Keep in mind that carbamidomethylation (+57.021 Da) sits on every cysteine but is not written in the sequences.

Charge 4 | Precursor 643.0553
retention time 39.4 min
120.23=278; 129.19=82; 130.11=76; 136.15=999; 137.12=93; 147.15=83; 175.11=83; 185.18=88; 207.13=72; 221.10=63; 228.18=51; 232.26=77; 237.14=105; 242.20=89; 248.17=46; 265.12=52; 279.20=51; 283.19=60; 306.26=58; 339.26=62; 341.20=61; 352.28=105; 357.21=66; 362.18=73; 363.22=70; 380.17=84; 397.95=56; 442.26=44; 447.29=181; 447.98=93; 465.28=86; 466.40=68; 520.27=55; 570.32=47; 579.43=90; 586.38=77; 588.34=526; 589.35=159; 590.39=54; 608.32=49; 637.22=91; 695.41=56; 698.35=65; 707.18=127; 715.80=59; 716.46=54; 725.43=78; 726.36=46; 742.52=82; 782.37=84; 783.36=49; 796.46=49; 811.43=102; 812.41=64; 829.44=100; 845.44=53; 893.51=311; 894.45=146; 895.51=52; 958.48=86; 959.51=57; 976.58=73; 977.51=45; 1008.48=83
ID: LTHLNYSFYGTTYDPAHPENTK
Conf.: 0.99
Precursor neutral mass: 2568.192 Da
Peaks accounted for:
y1: 147.15
y2: 248.17
y3: 362.18
y5: 588.34
y7: 796.46
y8: 893.51
y9: 1008.48
y10++: 586.38
y11++: 637.22
y13++: 715.80
b3: 352.28
b4: 465.28
b5: 579.43
b6: 742.52
b7: 829.44
b8: 976.58
y1-H2O: 129.19
b7-H2O: 811.43
b8-H2O: 958.48
b4-H2O or y8++: 447.29
Imm-F: 120.23
Imm-Y: 136.15
y5 13C: 589.35
y8 13C: 894.45
b8 13C: 977.51

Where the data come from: Source species: Flavobacterium sp. 316. Cultures in Minimal A medium (glucose) with 1.4 mM or 50 µM KH2PO4, harvested mid-exponential (~18 h); tryptic peptides, nanoLC reversed phase C18 (PepMap), Orbitrap Fusion, HCD with ion trap MS2, label-free quantification (MaxQuant). The sample: strain: DSM2064 (UW101); treatment: phosphate replete; dose: 1.4 mM KH2PO4; medium: Minimal A medium with glucose. Proteolysis: trypsin. For these measurements the instrument was Orbitrap Fusion ETD. Fragment m/z values are accurate only to about 0.5.